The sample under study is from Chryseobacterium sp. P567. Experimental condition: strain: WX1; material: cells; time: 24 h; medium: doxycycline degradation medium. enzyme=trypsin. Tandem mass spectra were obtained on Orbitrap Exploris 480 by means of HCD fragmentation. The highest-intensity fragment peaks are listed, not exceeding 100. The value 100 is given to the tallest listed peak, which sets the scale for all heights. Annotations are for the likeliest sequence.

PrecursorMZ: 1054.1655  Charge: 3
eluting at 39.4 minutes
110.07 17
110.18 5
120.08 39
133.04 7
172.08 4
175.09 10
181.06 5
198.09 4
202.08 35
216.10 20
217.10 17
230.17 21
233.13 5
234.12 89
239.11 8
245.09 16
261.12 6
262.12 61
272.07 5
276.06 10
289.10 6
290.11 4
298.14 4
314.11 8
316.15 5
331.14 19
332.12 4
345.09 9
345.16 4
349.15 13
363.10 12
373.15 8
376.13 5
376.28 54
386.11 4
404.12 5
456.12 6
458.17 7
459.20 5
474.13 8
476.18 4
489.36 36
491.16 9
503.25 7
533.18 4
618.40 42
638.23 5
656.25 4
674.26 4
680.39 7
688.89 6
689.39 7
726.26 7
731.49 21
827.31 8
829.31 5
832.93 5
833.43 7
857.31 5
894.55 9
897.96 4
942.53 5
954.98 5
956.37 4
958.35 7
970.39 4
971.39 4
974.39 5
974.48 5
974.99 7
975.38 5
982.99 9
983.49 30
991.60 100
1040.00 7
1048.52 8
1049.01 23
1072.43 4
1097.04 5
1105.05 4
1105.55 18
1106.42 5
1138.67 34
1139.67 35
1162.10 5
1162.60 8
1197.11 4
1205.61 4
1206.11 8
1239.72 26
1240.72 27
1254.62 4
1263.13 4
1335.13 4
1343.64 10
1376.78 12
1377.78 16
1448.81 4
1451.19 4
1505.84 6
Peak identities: immonium H at 110.07, immonium F at 120.08, immonium C(cam) at 133.04, internal SQ-H2O at 198.09, internal SQ at 216.10, intact tag at 230.17, internal PY-CO at 233.13, a2 at 234.12, internal HT at 239.11, b2-NH3 at 245.09, internal PY at 261.12, b2 at 262.12, internal C(+57.02)D at 276.06, internal QC(+57.02) at 289.10, internal DSL-H2O at 298.14, internal DSL at 316.15, b3-H2O at 331.14, b3-NH3 at 332.12, internal C(+57.02)DS-H2O at 345.09, b3 at 349.15, internal C(+57.02)DS at 363.10, internal SQC(+57.02) at 376.13, y1 at 376.28, internal QC(+57.02)D at 404.12, internal C(+57.02)DSL at 476.18, y2 at 489.36, internal SQC(+57.02)D at 491.16, internal PYIE at 503.25, y3 at 618.40, y9++ at 688.89, y9++ iso1 at 689.39, y4 at 731.49, y12++ at 832.93, y12++ iso1 at 833.43, y5 at 894.55, y15-NH3++ at 974.48, y15-NH3++ iso1 at 974.99, y15++ at 982.99, y6 at 991.60, y16-NH3++ at 1040.00, y16++ at 1048.52, y17++ at 1105.05, y7 at 1138.67, y7 iso1 at 1139.67, y8 at 1239.72, y8 iso1 at 1240.72, y9 at 1376.78, y9 iso1 at 1377.78
Ranked matches:
1. NFSQC(+57.02)DSLLMGNEC(+57.02)GAHTFPYIEIK(+229.16) 99%
Mods: carbamidomethylation on C5, carbamidomethylation on C14 and a TMT 6/10/11-plex tag on K25; Formula: C135[13C]4H211N34[15N]O43S3; Backbone bonds with an ion: 15 of 24; Precursor neutral mass: 3159.475 Da; Stretches of unproven order: N1-F2, Q4-L8, G11-E13, C14-A16